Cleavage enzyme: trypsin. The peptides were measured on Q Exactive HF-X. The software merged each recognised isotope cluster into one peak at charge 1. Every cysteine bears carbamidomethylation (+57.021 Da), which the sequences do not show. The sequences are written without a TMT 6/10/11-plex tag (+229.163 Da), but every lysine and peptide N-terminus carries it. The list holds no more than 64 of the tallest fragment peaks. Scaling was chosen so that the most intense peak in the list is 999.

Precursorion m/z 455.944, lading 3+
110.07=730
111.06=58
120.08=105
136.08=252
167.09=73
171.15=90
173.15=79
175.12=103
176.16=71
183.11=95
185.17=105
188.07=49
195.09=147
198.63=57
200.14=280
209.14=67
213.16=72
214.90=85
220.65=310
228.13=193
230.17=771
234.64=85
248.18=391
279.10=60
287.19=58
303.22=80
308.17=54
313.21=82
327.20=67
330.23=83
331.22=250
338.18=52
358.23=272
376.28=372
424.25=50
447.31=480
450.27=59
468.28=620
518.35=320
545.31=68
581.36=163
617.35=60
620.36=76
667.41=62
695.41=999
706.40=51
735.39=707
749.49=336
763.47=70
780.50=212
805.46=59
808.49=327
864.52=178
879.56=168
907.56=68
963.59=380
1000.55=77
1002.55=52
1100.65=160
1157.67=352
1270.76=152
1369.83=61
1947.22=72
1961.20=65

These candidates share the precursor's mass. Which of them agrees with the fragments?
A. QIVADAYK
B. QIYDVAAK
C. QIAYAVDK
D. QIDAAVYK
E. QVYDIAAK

Final answer: E, QVYDIAAK. Count of matched b and y ions: 2 for A, 4 for B, 2 for C, 3 for D and 6 for E.

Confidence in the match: secure, 99%
Peak annotations: y1 = 376.28 | y2 = 447.31 | y3 = 518.35 | b1 = 358.23 | b3 = 620.36 | b4 = 735.39 | a1 = 330.23 | precursor-NH3+++ = 450.27 | imm. Y = 136.08 | cleaved tag = 230.17